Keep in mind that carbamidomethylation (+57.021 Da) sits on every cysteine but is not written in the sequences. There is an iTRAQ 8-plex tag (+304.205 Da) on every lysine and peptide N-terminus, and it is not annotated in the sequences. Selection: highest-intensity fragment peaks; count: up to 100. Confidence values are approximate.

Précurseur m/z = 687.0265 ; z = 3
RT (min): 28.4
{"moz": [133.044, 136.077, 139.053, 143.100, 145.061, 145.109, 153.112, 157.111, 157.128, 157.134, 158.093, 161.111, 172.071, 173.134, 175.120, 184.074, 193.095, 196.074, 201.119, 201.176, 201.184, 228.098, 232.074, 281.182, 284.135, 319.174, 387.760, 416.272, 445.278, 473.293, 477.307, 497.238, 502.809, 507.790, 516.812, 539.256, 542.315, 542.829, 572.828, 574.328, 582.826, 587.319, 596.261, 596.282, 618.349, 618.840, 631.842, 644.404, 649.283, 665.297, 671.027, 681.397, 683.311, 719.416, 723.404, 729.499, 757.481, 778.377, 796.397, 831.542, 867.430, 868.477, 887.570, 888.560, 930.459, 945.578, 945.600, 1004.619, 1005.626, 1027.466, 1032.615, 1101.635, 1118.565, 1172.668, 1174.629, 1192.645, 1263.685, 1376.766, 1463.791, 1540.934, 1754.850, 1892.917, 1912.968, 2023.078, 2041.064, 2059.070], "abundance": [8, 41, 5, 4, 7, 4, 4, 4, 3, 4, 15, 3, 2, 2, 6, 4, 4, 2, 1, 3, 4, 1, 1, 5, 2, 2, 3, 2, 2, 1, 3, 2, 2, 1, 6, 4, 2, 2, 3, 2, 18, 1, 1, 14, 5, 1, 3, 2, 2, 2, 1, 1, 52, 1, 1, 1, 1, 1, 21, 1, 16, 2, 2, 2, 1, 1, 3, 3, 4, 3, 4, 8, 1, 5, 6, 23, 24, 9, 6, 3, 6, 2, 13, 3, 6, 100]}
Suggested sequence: RISIGGGSCAISGGYGSR
Confidence: 99%
Chemical formula: C78[13C]7H143N28[15N]O28S
Monoisotopic mass: 2058.0583 Da
Error: -0.3 ppm
Cleavages seen: 12 of 17
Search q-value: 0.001
Precursor neutral mass: 2058.058 Da
Order taken from the database: R1-I4, G14-Y15, G16-S17
Annotated peaks:
m/z 2059.070: precursor
m/z 683.311: y7
m/z 136.077: immonium Y
m/z 1263.685: b10
m/z 1192.645: b9
m/z 796.397: y8
m/z 867.430: y9
m/z 158.093: y1-NH3
m/z 596.282: y6
m/z 1376.766: b11
m/z 133.044: immonium C(cam)
m/z 145.061: internal-GS
m/z 1463.791: b12
m/z 175.120: y1
m/z 1174.629: b9-H2O
m/z 516.812: b8²⁺
m/z 539.256: y5
m/z 1032.615: b8
m/z 1004.619: a8
m/z 1027.466: y10
m/z 387.760: b4²⁺
m/z 172.071: internal-GGG
m/z 665.297: y7-H2O
m/z 644.404: b3-NH3
m/z 416.272: b5²⁺
m/z 319.174: y3
m/z 888.560: b6
m/z 831.542: b5
m/z 232.074: internal-CA
m/z 757.481: b4-NH3
m/z 473.293: b7²⁺
m/z 945.578: b7
m/z 778.377: y8-H2O
m/z 723.404: b12-H2O²⁺

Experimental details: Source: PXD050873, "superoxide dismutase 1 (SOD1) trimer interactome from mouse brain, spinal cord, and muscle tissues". Taxon: Mus musculus. Conditions of this sample: genotype: wild type; material: skeletal muscle; extract: bead-bound proteins from SOD1 pull-down. The digest was prepared with trypsin. Measured on 5800 TOF/TOF.